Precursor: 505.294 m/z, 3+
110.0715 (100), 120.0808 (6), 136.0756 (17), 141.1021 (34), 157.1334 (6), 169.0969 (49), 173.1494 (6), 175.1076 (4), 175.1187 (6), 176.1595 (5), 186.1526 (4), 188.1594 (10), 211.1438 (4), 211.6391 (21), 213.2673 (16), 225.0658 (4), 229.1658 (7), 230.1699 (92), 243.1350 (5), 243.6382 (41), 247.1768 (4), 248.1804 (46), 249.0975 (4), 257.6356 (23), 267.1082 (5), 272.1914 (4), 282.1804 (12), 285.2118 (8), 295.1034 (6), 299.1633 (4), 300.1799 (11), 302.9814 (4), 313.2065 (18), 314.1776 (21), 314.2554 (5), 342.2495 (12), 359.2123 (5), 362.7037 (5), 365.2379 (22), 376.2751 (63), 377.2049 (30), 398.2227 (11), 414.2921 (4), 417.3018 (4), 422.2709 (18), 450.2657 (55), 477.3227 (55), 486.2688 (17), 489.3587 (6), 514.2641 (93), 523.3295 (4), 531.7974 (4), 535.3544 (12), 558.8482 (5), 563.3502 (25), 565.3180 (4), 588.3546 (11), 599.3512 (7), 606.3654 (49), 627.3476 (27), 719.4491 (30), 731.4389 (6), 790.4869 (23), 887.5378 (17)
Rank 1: [+229.1629]-M[+15.9949]HLPALETK[+229.1629], probability 0.99
Modifications: a TMT 6/10/11-plex tag on the N-terminus, oxidation on M1 and a TMT 6/10/11-plex tag on K9 | Monoisotopic mass: 1512.8740 Da | Matched intensity: 70% | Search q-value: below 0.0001 | Source protein: Dystrophin (DMD, A0A9L0RJK9) | Protein positions: 1625-1633 | Residues the ladder does not order: none
Peak annotations:
mz,ion
110.0715,imm. H
514.2641,b2
230.1699,tag ion
376.2751,y1
450.2657,b2-CH4SO
477.3227,y2
606.3654,y3
169.0969,int. PA
141.1021,int. PA-CO
719.4491,y4
377.2049,b1
627.3476,b3
563.3502,b3-CH4SO
790.4869,y5
257.6356,b2^2+
314.1776,b3^2+
887.5378,y6
486.2688,a2
282.1804,int. LPA
398.2227,b5^2+
588.3546,y3-H2O
599.3512,a3
731.4389,b5-CH4SO
243.1350,int. LE
362.7037,b4^2+
211.1438,int. LP

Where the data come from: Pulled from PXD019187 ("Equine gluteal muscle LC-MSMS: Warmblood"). The sample derives from Equus caballus. Sample conditions: strain: Warmblood; material: gluteus medius muscle; mixed groups: myofibrillar myopathy and control horses in one TMT10 set; extract: RIPA buffer protein extract, tryptic peptides. Peptides were produced with trypsin as the protease. For these measurements the instrument was Q Exactive HF.